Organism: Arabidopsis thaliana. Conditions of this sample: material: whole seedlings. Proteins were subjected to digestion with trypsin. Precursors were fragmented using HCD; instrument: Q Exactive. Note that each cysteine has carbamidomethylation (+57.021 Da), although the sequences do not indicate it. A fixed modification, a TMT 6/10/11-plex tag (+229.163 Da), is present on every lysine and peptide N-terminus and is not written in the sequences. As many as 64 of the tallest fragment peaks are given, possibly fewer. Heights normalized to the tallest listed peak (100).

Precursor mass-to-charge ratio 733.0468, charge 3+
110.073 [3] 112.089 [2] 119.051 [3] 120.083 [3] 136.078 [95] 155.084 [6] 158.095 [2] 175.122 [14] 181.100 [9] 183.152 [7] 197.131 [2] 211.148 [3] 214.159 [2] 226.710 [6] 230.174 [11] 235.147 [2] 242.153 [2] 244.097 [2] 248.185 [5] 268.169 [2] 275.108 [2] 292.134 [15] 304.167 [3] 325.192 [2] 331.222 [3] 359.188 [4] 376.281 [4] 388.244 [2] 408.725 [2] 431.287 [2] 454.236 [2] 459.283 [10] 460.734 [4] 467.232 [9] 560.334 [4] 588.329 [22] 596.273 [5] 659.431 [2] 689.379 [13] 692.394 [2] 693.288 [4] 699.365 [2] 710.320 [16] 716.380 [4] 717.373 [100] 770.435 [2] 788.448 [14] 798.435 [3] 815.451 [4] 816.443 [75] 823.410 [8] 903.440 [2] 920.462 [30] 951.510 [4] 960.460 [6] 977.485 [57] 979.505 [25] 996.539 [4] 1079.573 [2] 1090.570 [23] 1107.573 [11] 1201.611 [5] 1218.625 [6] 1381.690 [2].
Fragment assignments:
* 112.089 = imm(R-NH3)
* 136.078 = imm(Y)
* 155.084 = int(GP)
* 158.095 = y1-NH3
* 175.122 = y1
* 183.152 = int(PL-CO)
* 211.148 = int(PL)
* 214.159 = int(QL-CO)
* 230.174 = whole tag
* 242.153 = int(QL)
* 244.097 = int(NE)
* 268.169 = int(LGP)
* 292.134 = int(YQ)
* 304.167 = y2
* 325.192 = int(PLN)
* 331.222 = b1
* 388.244 = b2
* 431.287 = a3
* 454.236 = int(PLNE)
* 459.283 = b3
* 460.734 = y7++
* 467.232 = y3
* 560.334 = a4
* 588.329 = b4
* 596.273 = y4
* 689.379 = a5
* 693.288 = y5-NH3
* 699.365 = b5-H2O
* 710.320 = y5
* 717.373 = b5
* 788.448 = a6
* 798.435 = b6-H2O
* 816.443 = b6
* 823.410 = y6
* 903.440 = y7-NH3
* 920.462 = y7
* 951.510 = a7
* 960.460 = y8-NH3
* 977.485 = y8
* 979.505 = b7
* 1079.573 = a8
* 1090.570 = y9
* 1107.573 = b8
* 1201.611 = y10-NH3
* 1218.625 = y10
* 1381.690 = y11
Rank 1: TGAEEVYQLGPLNEYER
Confidence in the match: 0.99
Also possible: none
Mods: only the fixed ones
Backbone bonds with an ion: 16 of 16
Observed mass: 2196.119 Da
Stretches of unproven order: none